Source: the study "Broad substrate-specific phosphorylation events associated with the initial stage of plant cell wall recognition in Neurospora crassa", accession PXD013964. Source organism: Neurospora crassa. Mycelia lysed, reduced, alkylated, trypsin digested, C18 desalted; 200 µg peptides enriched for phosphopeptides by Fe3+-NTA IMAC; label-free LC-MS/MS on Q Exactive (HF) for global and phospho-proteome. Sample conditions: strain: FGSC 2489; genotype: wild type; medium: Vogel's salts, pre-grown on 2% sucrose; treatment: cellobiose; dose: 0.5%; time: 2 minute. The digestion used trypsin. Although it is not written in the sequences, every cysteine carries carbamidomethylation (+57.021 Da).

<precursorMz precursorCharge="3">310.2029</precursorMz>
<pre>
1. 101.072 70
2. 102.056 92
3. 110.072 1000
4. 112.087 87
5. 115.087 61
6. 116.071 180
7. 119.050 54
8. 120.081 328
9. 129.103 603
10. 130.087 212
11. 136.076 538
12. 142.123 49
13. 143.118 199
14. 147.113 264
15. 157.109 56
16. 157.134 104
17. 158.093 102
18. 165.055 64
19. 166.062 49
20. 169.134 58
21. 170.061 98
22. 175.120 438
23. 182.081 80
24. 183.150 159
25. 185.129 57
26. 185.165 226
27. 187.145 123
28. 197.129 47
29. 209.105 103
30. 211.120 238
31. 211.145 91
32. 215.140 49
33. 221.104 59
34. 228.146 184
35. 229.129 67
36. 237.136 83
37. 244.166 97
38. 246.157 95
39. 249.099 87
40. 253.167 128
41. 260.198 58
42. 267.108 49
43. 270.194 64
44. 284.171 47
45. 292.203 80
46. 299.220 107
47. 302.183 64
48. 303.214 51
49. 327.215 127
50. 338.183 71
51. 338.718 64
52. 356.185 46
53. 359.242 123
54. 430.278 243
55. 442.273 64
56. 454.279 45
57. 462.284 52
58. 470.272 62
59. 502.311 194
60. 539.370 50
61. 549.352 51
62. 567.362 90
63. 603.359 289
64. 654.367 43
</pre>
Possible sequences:
* LVLTAQKR (98%)
Calculated mass: 927.5866 Da
Bond coverage: 4 of 7
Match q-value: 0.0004
Taxon: Neurospora crassa
Measured neutral mass: 927.587 Da
Residues whose order the peaks leave open: L1-L3, A5-Q6
Labelled peaks:
<pre>
1. 101.072 70 immonium Q
2. 102.056 92 none
3. 110.072 1000 none
4. 112.087 87 immonium R-17
5. 115.087 61 none
6. 116.071 180 none
7. 119.050 54 none
8. 120.081 328 none
9. 129.103 603 none
10. 130.087 212 none
11. 136.076 538 none
12. 142.123 49 none
13. 143.118 199 none
14. 147.113 264 none
15. 157.109 56 y1-18
16. 157.134 104 none
17. 158.093 102 y1-17
18. 165.055 64 none
19. 166.062 49 none
20. 169.134 58 none
21. 170.061 98 none
22. 175.120 438 y1
23. 182.081 80 none
24. 183.150 159 none
25. 185.129 57 none
26. 185.165 226 a2
27. 187.145 123 none
28. 197.129 47 none
29. 209.105 103 none
30. 211.120 238 none
31. 211.145 91 none
32. 215.140 49 none
33. 221.104 59 none
34. 228.146 184 none
35. 229.129 67 none
36. 237.136 83 none
37. 244.166 97 none
38. 246.157 95 none
39. 249.099 87 none
40. 253.167 128 none
41. 260.198 58 none
42. 267.108 49 none
43. 270.194 64 none
44. 284.171 47 none
45. 292.203 80 none
46. 299.220 107 none
47. 302.183 64 y5^2+
48. 303.214 51 y2
49. 327.215 127 none
50. 338.183 71 none
51. 338.718 64 none
52. 356.185 46 none
53. 359.242 123 none
54. 430.278 243 none
55. 442.273 64 none
56. 454.279 45 none
57. 462.284 52 none
58. 470.272 62 none
59. 502.311 194 y4
60. 539.370 50 none
61. 549.352 51 none
62. 567.362 90 none
63. 603.359 289 y5
64. 654.367 43 none
</pre>